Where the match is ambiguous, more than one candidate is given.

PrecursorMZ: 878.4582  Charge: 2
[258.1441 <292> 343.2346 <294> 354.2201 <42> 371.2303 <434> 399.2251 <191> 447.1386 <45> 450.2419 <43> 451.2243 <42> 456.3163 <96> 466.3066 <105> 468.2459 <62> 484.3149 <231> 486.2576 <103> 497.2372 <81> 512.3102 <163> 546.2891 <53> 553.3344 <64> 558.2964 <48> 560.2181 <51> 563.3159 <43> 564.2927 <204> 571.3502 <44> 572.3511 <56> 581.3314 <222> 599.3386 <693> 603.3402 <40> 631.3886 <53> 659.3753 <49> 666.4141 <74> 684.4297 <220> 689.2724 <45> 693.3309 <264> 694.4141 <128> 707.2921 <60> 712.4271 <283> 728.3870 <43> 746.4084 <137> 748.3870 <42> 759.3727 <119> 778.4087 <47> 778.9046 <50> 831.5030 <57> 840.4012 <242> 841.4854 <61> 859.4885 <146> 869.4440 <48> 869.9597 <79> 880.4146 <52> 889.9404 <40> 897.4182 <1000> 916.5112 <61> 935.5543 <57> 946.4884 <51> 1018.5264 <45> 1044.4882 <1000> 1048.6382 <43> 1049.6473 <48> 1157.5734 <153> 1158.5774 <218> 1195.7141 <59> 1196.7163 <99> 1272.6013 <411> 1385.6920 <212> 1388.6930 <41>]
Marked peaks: y3+ +FQR (450.2419); y4+ +N (564.2927); y5+ +E (693.3309); y6+ +F (840.4012); y7+ +G (897.4182); y8+ +F (1044.4882); y9+ +I (1157.5734); y10+ +D (1272.6013); y11+ +L (1385.6920); y13++ +GI (778.4087); b3+ +SLG (258.1441); b4+ +I (371.2303); b5+ +L (484.3149); b6+ +D (599.3386); b7+ +I (712.4271); b8+ +F (859.4885); b9+ +G (916.5112); b5-H2O+ (466.3066); b6-H2O+ (581.3314); b7-H2O+ (694.4141); b8-H2O+ (841.4854); a4+ (343.2346); a5+ (456.3163); a7+ (684.4297); a8+ (831.5030); prec-H2O++ (869.4440); prec-NH3++ (869.9597); internal-GILD (399.2251); y13++ isotope (778.9046); y9+ isotope (1158.5774)
Potential peptides:
1) SLGILDIFGFENFQR, high, 99%
Elemental formula: C82H122N20O23 | Precursor mass error: +1.5 ppm | Intensity explained: 78% | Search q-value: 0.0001 | Observed mass: 1754.902 Da | Order taken from the database: S1-L2, F13-R15

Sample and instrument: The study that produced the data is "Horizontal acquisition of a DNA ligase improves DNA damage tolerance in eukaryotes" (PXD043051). The analysed material came from Adineta vaga. The sample: material: whole animal soluble protein extract. Digestion: trypsin. Spectra from timsTOF Pro.